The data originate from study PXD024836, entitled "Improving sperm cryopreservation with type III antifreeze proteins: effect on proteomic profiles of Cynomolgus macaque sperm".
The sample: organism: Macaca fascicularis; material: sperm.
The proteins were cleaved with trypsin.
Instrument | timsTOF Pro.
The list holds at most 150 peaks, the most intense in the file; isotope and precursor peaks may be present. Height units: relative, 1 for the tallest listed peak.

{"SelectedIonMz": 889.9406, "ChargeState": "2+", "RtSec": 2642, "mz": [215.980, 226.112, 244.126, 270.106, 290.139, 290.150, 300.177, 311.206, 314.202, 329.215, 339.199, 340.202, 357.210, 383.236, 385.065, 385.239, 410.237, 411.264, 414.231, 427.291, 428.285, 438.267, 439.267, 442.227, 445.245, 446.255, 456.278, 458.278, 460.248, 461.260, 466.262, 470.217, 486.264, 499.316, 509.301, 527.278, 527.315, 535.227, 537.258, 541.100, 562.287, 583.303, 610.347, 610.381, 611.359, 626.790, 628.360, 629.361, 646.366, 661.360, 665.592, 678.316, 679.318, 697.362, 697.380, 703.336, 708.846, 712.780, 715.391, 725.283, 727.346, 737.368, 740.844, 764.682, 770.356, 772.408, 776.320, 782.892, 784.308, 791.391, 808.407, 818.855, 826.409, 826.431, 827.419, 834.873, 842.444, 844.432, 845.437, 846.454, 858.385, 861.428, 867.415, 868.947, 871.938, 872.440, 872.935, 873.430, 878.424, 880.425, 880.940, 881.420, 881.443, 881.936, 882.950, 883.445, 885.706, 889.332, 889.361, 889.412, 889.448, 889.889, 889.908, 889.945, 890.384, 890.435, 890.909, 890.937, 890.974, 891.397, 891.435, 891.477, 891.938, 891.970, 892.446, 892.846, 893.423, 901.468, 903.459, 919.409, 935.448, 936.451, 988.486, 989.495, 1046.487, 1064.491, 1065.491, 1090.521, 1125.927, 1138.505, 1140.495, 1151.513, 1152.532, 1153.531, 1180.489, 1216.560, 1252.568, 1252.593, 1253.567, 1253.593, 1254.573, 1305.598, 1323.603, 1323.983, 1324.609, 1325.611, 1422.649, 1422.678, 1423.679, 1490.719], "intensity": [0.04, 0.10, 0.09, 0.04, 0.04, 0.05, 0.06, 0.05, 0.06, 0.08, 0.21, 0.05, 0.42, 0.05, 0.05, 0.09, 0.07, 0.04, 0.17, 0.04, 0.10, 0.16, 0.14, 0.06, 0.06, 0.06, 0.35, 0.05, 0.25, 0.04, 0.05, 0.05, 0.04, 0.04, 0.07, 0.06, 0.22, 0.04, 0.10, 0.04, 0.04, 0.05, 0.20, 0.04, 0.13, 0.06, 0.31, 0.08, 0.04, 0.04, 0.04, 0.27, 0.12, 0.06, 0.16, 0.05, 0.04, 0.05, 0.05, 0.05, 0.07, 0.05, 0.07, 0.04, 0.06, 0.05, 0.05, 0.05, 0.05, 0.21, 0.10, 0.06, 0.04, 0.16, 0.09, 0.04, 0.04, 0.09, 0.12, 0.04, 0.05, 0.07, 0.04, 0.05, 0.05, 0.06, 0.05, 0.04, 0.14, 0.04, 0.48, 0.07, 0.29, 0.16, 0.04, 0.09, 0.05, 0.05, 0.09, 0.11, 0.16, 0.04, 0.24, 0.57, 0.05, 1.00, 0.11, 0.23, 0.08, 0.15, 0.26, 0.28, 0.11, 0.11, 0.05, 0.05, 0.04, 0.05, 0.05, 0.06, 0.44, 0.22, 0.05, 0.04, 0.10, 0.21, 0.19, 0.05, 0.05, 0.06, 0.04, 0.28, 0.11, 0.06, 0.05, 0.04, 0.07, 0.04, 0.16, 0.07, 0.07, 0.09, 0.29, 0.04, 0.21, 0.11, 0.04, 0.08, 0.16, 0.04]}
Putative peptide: AATIVATSEGSLW(+31.99)GLDR (very likely, 90%)
Theoretical neutral mass: 1777.8846 Da; Precursor mass error: -10.1 ppm; Backbone bonds with an ion: 12 of 16; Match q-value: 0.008; Precursor neutral mass: 1777.867 Da; Residues whose order the peaks leave open: A1-T3, G14-L15, D16-R17
Explained peaks: precursor^2 (889.945), precursor-18^2 (880.940), y8 (935.448), b4 (357.210), b5 (456.278), b7 (628.360), precursor-18^2 13C (881.443), y12 (1323.603), y10 (1151.513), y5 (678.316), y4 (460.248), b6 (527.315), y8 13C (936.451), y6 (791.391), b4-18 (339.199), y9 (1064.491), y12 13C (1324.609), b7-18 (610.347), y9 13C (1065.491), b5-18 (438.267), b9-18 (826.431), b8-18 (697.380), y7 (878.424), y5 13C (679.318), y12 13C2 (1325.611), y9-18 (1046.487), a5 (428.285), b3 (244.126), y12-18 (1305.598), b9 (844.432), b10-18 (883.445), int(ATIV) (385.239), a4 (329.215), b7 13C (629.361), y13 (1422.678), b6-18 (509.301), precursor-17^2 (881.420), y11 (1252.568), int(TIV) (314.202), y11^2 (626.790), b8 (715.391), b4-18 13C (340.202), y13-17^2 (703.336), b11 (988.486), y2 (290.139), b11 13C (989.495), a6 (499.316)